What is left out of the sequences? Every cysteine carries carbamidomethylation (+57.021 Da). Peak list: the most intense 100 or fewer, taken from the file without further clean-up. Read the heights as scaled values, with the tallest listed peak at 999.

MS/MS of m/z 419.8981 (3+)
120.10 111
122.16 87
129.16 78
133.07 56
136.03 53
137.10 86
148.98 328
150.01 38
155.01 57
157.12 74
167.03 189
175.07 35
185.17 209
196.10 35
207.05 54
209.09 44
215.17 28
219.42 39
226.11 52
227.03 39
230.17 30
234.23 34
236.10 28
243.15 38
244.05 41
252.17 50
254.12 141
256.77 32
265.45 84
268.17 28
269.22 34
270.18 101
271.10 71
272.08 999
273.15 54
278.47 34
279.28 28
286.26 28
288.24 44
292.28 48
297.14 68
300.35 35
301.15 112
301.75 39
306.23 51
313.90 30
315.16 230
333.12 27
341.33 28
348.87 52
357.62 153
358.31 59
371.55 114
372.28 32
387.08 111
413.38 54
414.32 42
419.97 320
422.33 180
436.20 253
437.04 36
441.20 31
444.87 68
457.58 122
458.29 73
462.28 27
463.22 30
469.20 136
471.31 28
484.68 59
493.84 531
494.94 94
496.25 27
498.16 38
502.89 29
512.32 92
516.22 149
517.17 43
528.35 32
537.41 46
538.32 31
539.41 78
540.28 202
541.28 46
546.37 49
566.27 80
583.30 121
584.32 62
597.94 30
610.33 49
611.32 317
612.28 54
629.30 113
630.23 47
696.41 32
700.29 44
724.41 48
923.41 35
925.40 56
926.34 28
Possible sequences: {"R[Label:13C(6)15N(4)]R[Label:13C(6)15N(4)]PGAALEDSR[Label:13C(6)15N(4)]": "99%"}
Molecular formula: C31[13C]18H86N8[15N]12O17
Bonds covered: 6 of 10
From protein: Rab GTPase-binding effector protein 2 (RABEP2, Q9H5N1)
Position in protein: 16-26
Organism: Homo sapiens
Observed mass: 1256.672 Da
Assigned peaks: 167.03: b2++ or y1-H2O | 185.17: y1 | 254.12: y2-H2O | 272.08: y2 | 333.12: b2 | 371.55: b7++ | 387.08: y3 | 436.20: b8++ | 463.22: y9++ | 469.20: b4-H2O | 493.84: b9++ | 498.16: y4-H2O | 516.22: y4 | 517.17: y4 isotope | 540.28: b5-H2O | 611.32: b6-H2O | 612.28: b6-H2O isotope | 629.30: y5 or b6 | 700.29: y6 | 925.40: y9 | 926.34: y9 isotope

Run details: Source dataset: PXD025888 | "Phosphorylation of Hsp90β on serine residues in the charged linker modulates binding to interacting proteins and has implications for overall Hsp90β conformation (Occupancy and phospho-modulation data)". The sample comes from Homo sapiens. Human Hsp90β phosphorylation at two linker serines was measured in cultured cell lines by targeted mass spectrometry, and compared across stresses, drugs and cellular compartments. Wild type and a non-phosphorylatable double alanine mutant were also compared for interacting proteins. Instrument | Orbitrap Fusion. Fragment masses are of low resolution, good to about 0.5 m/z.